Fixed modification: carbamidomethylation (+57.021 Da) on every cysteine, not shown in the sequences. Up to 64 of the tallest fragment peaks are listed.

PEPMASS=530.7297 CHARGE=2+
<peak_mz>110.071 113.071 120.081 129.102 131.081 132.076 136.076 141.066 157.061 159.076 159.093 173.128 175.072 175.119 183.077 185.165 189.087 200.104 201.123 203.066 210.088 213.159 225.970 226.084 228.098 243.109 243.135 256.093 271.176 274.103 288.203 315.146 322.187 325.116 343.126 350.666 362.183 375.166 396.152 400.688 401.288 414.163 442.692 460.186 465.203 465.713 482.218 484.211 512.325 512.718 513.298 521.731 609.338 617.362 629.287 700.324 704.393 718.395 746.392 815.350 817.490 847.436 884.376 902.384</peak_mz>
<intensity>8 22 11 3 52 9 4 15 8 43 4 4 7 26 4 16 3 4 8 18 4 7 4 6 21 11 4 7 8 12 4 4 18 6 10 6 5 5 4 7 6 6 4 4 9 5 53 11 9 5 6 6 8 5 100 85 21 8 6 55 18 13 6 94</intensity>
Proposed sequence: GTSDAFCFR [almost certain]
Modified residues: only the fixed ones
Formula: C45H65N13O15S
Theoretical neutral mass: 1059.4444 Da
Precursor mass error: +0.4 ppm
Bond coverage: 7 of 8
Measured neutral mass: 1059.445 Da
Residues the ladder does not order: G1-T2
Peaks accounted for: 120.081 [imm F]; 131.081 [a2]; 141.066 [b2-18]; 159.076 [b2]; 175.072 [internal SD-28]; 175.119 [y1]; 189.087 [internal TS]; 203.066 [internal SD]; 228.098 [b3-18]; 256.093 [internal SDA-18]; 274.103 [internal SDA]; 315.146 [y4^2]; 322.187 [y2]; 343.126 [b4-18]; 350.666 [y5^2]; 414.163 [b5-18]; 442.692 [y7-18^2]; 482.218 [y3]; 629.287 [y4]; 700.324 [y5]; 815.350 [y6]; 884.376 [y7-18]; 902.384 [y7]

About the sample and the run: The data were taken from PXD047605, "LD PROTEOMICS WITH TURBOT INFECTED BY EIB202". Taxon: Scophthalmus maximus. Sample details: material: liver lipid droplets; time: 48 hours post-injection; treatment: PBS injection (control). The peptides result from digestion with trypsin. Run on Q Exactive HF, fragmented with HCD.